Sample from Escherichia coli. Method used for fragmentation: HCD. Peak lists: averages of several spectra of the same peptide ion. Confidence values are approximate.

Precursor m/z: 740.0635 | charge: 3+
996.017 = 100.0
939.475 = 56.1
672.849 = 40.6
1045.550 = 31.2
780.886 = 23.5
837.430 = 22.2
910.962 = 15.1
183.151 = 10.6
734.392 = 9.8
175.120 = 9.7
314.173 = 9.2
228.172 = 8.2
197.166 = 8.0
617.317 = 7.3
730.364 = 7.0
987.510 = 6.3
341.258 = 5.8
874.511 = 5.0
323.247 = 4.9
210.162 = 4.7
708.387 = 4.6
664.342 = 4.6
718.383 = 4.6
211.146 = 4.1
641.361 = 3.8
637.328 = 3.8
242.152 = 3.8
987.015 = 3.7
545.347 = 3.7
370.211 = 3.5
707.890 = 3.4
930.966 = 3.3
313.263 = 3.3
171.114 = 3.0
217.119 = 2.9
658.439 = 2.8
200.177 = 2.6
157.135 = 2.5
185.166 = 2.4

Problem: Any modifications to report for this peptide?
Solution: Nope.

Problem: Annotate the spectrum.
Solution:
171.114 int LG
175.120 y1
200.177 a2
210.162 b2-H2O
211.146 b2-NH3
228.172 b2
313.263 a3
323.247 b3-H2O
341.258 b3
545.347 b5
637.328 y12^2
658.439 b6
664.342 y13-NH3^2
672.849 y13^2
730.364 y14^2
734.392 p-NH3^3
780.886 y15^2
837.430 y16^2
874.511 b8
910.962 y17^2
930.966 y18-NH3^2
939.475 y18^2
987.015 b19^2
987.510 y19-NH3^2
996.017 y19^2
1045.550 y20^2

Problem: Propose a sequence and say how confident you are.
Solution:
1) KVLGFITDAGGRTSHTSIMAR 0.99

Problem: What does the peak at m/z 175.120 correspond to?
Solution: That peak, m/z 175.120, is y1: the last residue (R), charge 1+.

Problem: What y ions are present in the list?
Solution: y1, y12, y13, y14, y15, y16, y17, y18, y19 and y20.

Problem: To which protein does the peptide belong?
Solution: Phosphoenolpyruvate-protein phosphotransferase (ptsI, P08839), residues 175 to 195.

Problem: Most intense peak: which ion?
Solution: The signal at m/z 996.017 is annotated y19^2: the last 19 residues (LGFITDAGGRTSHTSIMAR), charge 2+.